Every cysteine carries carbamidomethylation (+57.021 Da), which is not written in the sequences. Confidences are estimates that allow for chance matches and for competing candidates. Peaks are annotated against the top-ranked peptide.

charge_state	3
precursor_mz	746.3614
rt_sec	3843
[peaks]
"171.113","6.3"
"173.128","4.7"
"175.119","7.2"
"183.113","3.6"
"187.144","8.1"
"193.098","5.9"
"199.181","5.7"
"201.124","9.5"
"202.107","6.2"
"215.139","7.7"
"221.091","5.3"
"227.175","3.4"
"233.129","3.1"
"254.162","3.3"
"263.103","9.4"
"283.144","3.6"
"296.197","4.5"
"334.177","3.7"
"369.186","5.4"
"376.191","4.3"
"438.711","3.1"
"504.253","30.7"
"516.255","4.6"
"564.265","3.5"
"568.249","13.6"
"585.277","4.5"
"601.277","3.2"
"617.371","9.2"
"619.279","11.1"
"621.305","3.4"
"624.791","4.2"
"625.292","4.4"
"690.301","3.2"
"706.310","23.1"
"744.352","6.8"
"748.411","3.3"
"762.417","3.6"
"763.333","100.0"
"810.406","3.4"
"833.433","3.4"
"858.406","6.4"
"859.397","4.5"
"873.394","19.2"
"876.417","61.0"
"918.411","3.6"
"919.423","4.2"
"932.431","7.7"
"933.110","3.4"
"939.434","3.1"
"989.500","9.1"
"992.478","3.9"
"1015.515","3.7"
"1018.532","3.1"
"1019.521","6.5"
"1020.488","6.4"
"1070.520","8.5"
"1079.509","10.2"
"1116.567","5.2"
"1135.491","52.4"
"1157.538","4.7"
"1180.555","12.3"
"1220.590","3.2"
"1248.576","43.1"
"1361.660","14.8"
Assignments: internal IG 171.113 | y1 175.119 | internal LI-CO 199.181 | internal LI 227.175 | internal FD 263.103 | y3 376.191 | y9++ 438.711 | y5 504.253 | b10++ 568.249 | y6 619.279 | b11++ 624.791 | b11++ M+1 625.292 | y7 706.310 | b7 744.352 | y8 763.333 | y9-H2O 858.406 | y9-NH3 859.397 | b8 873.394 | y9 876.417 | y10 989.500 | b10 1135.491 | b11 1248.576 | b12 1361.660
First choice: KGVQDSEEFDLIIGSDGANSR
Chance of being right: 0.99
Lower-ranked matches: -
Modifications: none | Precursor error: +0.7 ppm | Matched intensity: 68% | Bond coverage: 11 of 20 | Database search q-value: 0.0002 | Source protein: Geranylgeranyl diphosphate reductase, chloroplastic (GGR, D7FRX5) | Taxon: Ectocarpus siliculosus | Neutral mass: 2236.062 Da | Order not fixed by the main ion series: K1-E7, F9-D10, G17-A18, N19-S20

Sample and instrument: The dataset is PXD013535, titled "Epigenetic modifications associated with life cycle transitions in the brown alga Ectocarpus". Organism(s): Ectocarpus siliculosus. Conditions of this sample: strain: Ec32; material: histones from isolated nuclei; extract: acid-extracted histones, SDS-PAGE gel band, protease digest. The protease used was trypsin. Instrument = Q Exactive HF-X; fragmentation = HCD.